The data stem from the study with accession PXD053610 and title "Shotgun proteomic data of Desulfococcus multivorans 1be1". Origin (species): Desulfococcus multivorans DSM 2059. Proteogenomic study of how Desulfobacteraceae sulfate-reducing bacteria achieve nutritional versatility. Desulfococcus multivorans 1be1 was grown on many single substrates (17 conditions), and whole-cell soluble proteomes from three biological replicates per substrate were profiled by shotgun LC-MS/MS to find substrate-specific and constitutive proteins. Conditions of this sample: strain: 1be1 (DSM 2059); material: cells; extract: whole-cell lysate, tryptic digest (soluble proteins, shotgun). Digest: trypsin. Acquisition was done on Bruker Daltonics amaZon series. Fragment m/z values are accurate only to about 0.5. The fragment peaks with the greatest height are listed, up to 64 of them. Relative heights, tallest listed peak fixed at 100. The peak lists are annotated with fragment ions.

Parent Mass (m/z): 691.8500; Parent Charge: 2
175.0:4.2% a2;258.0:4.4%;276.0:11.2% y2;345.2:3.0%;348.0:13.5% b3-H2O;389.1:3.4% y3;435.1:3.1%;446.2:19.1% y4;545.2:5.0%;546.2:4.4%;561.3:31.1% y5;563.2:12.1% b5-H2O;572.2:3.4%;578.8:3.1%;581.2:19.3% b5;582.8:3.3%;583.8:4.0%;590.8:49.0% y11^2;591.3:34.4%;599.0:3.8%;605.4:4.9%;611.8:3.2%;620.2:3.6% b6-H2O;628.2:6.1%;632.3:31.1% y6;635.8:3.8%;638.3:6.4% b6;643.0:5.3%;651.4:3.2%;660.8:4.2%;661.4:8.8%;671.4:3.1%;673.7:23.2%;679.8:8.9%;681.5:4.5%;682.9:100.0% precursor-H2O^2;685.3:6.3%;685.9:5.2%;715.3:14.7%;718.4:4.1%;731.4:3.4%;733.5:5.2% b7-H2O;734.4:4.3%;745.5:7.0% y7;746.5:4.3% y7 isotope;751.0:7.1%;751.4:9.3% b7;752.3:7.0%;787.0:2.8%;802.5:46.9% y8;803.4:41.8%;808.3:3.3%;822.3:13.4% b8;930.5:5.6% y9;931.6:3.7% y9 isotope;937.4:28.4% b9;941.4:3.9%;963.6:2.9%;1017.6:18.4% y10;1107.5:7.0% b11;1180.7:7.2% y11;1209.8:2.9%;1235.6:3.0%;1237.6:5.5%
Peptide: TTYSQGLADGIEK
Match probability: 99%
Next best: n/a
Modifications: none
Precursor error: +9.3 ppm
Explained intensity: 63%
Protein match: Extracellular ligand-binding receptor (dsmv_1752, S7TZ59)
Position in protein: 174-186
Organism: Desulfococcus multivorans